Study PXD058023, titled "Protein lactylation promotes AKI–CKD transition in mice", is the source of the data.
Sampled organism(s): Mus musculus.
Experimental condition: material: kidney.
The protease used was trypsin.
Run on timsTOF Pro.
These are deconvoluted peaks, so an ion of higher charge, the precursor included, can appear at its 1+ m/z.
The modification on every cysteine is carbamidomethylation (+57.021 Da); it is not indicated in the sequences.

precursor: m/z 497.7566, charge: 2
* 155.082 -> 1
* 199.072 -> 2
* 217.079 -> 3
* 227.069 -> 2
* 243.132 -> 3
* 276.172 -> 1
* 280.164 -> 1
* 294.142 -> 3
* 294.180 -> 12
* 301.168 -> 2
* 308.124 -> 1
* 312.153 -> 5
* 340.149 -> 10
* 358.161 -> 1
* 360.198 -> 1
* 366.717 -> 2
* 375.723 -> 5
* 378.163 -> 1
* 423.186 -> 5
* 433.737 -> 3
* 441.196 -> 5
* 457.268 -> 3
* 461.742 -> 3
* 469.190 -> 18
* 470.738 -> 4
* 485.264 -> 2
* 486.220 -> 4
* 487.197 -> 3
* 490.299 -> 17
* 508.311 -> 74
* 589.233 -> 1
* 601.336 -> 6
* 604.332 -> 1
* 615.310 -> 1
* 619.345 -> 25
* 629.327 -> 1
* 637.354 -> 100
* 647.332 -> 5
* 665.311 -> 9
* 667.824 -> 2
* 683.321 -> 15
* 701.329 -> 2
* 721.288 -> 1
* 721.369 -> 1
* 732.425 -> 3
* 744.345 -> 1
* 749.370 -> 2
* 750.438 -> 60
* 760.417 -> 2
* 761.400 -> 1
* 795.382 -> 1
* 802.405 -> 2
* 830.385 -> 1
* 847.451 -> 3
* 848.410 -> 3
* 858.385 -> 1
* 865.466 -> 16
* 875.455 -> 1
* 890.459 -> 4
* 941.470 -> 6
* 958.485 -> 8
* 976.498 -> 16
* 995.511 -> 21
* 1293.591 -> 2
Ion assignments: 217.079 (a2) | 227.069 (b2-H2O) | 243.132 (int. LE) | 276.172 (y2-H2O) | 294.180 (y2) | 340.149 (b3-H2O) | 358.161 (b3) | 366.717 (y5-H2O 2+) | 375.723 (y5 2+) | 457.268 (int. LEK[hydroxyisobutyryl]) | 469.190 (b4-H2O) | 487.197 (b4) | 490.299 (y3-H2O) | 508.311 (y3) | 604.332 (int. LEK[hydroxyisobutyryl]F) | 619.345 (y4-H2O) | 637.354 (y4) | 683.321 (b5-H2O) | 701.329 (b5) | 732.425 (y5-H2O) | 750.438 (y5) | 830.385 (b6-H2O) | 847.451 (y6-H2O) | 848.410 (b6) | 865.466 (y6)
Putative peptide: EDLEK[hydroxyisobutyryl]FK
Probability: 90%
Alternative assignments: n/a
PTMs: hydroxyisobutyrylation on K5; Chemical formula: C45H71N9O16; Monoisotopic mass: 993.5019 Da; Precursor mass error: -3.2 ppm; Matched intensity: 73%; Backbone bonds with an ion: 6 of 6; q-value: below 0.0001; Stretches of unproven order: none